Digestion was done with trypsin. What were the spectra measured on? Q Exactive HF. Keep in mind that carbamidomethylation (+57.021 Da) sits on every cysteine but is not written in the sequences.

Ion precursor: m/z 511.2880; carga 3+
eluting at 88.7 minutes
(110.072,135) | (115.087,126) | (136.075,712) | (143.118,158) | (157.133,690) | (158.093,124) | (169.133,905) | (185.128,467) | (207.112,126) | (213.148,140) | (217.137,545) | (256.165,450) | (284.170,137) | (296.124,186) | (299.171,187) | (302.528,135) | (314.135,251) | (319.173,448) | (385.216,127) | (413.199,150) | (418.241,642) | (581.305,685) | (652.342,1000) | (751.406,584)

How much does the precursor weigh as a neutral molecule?
From (m/z − 1.00728) × 3 we get 1530.842 Da.

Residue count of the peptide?
Its length is 15 residues.

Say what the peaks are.
319.173 y3 +SGR; 418.241 y4 +V; 581.305 y5 +Y; 652.342 y6 +A; 751.406 y7 +V; 185.128 b2 +LA; 256.165 b3 +A; 158.093 y1-NH3; 157.133 a2; 296.124 PDT-H2O internal; 314.135 PDT internal; 136.075 Y immonium

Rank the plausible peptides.
LAALPDTVVAYVSGR (confidence 0.99)

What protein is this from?
Trehalose 6-phosphate phosphatase (otsB, A0AAD3X4K7, Microbacterium maritypicum), residues 56 to 70.

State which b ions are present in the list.
b2 and b3.

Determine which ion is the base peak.
The annotation at m/z 652.342 is y6, which stands for the last 6 residues (AYVSGR), charge 1+.